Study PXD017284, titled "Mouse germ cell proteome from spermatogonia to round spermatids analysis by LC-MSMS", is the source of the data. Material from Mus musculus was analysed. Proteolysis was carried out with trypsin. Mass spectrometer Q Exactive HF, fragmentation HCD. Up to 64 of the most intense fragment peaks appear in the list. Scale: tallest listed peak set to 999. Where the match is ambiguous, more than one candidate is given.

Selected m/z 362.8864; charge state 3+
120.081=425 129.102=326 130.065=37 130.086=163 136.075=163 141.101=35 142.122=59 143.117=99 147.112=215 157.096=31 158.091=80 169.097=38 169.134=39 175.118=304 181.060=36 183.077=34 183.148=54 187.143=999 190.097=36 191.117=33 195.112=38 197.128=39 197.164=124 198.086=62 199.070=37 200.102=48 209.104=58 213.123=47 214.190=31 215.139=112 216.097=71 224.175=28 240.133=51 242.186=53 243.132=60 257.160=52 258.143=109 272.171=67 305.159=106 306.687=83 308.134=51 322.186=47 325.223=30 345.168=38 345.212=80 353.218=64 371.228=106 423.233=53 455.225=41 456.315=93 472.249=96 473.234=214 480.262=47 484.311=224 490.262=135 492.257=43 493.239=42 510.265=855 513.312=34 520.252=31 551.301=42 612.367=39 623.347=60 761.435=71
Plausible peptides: {"KLEIIQSQK": 0.99}
Modified residues: none | Theoretical neutral mass: 1085.6445 Da | Precursor mass error: -6.5 ppm | Matched intensity: 27% | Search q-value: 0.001 | From protein: Tyrosine-protein phosphatase non-receptor type 6 (Ptpn6, P29351) | Location: 522-530 | Taxon: Mus musculus | Residues the ladder does not order: K1-L2, Q6-Q8
Labelled peaks: {"129.102": "y1-H2O", "130.086": "y1-NH3", "147.112": "y1", "214.190": "a2", "224.175": "b2-H2O", "242.186": "b2", "257.160": "y2-H2O", "258.143": "y2-NH3", "353.218": "b3-H2O", "371.228": "b3", "456.315": "a4", "472.249": "y4-H2O", "473.234": "y4-NH3", "484.311": "b4", "490.262": "y4"}